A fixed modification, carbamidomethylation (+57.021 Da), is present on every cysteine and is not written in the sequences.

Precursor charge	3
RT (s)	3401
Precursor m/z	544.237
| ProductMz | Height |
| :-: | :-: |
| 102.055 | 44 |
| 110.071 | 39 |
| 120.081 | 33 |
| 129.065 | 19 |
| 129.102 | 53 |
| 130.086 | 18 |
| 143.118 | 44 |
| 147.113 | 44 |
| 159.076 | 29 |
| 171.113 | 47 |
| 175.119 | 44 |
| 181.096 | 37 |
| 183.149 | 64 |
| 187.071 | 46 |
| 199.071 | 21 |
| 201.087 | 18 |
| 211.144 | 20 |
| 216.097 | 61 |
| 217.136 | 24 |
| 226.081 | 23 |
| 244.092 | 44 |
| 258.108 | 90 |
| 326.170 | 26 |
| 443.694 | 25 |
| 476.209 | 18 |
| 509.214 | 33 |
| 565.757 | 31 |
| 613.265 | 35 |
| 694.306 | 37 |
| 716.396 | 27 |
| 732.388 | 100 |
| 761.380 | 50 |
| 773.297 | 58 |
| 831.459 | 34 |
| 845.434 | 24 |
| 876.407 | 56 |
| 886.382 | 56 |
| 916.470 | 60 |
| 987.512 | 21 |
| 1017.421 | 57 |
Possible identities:
#1 NEGAEIMLCHDADR (prob. 99%)
Share of listed intensity explained: 45%; Cleavages seen: 9 of 13; Observed mass: 1629.689 Da; Order not shown by the fragments: N1-E2, G3-E5, A12-D13
Peak identities: internal EGA at 258.11; a2 at 216.10; y6 at 773.30; y8 at 1017.42; y7 at 886.38; b2 at 244.09; y1 at 175.12; E immonium at 102.06; H immonium at 110.07; y12²⁺ at 694.31; y3²⁺ at 181.10; y5 at 613.27; y8²⁺ at 509.21; y9²⁺ at 565.76; y7²⁺ at 443.69; b2-H2O at 226.08; y4 at 476.21

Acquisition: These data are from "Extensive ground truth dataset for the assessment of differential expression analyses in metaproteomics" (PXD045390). The sample was digested using trypsin. MS instrument: Orbitrap Exploris 480 | fragmentation: HCD.